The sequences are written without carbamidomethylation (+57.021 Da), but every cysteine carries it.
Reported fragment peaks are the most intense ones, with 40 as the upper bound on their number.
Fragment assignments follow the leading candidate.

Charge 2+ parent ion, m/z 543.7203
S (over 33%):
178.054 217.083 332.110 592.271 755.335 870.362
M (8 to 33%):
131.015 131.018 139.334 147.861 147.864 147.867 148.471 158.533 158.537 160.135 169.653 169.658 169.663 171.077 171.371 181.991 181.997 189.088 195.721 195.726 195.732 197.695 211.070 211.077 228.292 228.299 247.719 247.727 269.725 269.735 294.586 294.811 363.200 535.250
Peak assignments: 363.200 y3; 535.250 y5; 592.271 y6; 755.335 y7; 870.362 y8; 217.083 b2; 332.110 b3; 189.088 a2
Ranking:
- TDDYGGDTSR [confident]
Chemical formula: C42H63N13O21 | Monoisotopic mass: 1085.4261 Da | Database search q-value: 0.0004 | Observed mass: 1085.426 Da | Stretches of unproven order: T1-D2, G6-D7, T8-R10

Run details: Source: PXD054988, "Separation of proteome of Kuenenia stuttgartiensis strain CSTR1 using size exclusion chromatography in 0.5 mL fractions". Source species: Candidatus Kuenenia stuttgartensis. Conditions of this sample: run type: fraction series; strain: CSTR1; material: cell extract; extract: size exclusion fraction F18 (0.5 mL); fraction: F18. Peptides were produced with trypsin as the protease. For these measurements the instrument was Orbitrap Fusion and fragmentation was done by HCD.